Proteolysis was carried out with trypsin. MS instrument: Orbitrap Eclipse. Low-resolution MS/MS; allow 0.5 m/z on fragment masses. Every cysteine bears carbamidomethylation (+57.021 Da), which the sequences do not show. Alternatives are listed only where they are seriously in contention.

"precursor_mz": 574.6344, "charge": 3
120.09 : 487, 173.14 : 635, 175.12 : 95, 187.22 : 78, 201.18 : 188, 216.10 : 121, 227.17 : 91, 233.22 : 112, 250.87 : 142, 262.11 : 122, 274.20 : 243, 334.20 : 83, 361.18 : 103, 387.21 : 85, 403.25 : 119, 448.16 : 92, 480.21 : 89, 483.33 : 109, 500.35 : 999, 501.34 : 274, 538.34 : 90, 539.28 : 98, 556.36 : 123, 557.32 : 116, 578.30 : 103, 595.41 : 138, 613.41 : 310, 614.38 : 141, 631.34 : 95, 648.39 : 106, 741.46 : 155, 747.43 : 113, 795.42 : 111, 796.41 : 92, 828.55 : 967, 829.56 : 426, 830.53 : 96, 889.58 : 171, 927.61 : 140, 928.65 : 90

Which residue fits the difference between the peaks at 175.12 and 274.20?
The gap comes to 99.08. The residue that fits is valine (V), residue mass 99.07.

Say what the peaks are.
F immonium at 120.09, a2 at 173.14, y1 at 175.12, b2 at 201.18, y4²⁺ at 250.87, y2 at 274.20, b4 at 387.21, y3 at 403.25, y4-NH3 at 483.33, y4 at 500.35, y4 iso1 at 501.34, y5 at 613.41, y5 iso1 at 614.38, b6-NH3 at 631.34, b6 at 648.39, y6 at 741.46, b7 at 795.42, y7 at 828.55, y7 iso1 at 829.56, y8 at 927.61, y8 iso1 at 928.65

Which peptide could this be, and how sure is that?
SIDAFNFVSQLPEVR, 0.99

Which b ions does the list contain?
b2, b4, b6 and b7.